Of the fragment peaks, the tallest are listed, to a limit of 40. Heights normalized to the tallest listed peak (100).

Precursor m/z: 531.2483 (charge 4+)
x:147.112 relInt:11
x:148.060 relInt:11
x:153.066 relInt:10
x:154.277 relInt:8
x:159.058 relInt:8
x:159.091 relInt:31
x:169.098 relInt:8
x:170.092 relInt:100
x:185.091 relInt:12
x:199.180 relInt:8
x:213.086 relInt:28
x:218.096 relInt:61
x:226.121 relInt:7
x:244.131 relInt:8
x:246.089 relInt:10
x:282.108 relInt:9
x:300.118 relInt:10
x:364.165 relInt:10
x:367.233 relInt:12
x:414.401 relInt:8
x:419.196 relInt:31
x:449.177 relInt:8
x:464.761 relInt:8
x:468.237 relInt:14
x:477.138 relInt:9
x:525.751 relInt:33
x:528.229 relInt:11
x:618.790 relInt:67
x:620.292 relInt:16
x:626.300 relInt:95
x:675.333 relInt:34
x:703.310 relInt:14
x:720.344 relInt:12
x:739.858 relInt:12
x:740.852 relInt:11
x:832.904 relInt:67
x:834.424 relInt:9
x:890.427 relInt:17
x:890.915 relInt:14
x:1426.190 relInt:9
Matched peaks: W immonium (159.091); internal-PD-CO (185.091); internal-PD (213.086); a2 (218.096); y3-NH3 (244.131); b2 (246.089); internal-PDS-H2O (282.108); internal-PDS (300.118); y4 (364.165); y9²⁺ (468.237); y10²⁺ (525.751); internal-PDSVE (528.229); y11²⁺ (618.790); y17³⁺ (626.300); y12²⁺ (675.333); y7-NH3 (703.310); y7 (720.344); y13²⁺ (739.858); y15²⁺ (832.904); y16²⁺ (890.427)
Rank 1: NMPDSVEIWDSKNNKCGKG, probability 0.99
Mods: none; Molecular formula: C88H140N26O31S2; Calculated mass: 2120.9619 Da; Precursor mass error: +1.0 ppm; Share of listed intensity explained: 64%; Cleavages seen: 10 of 18; Stretches of unproven order: N1-M2, S5-V6, S11-K12, N13-K15, C16-G19

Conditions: These are HCD spectra.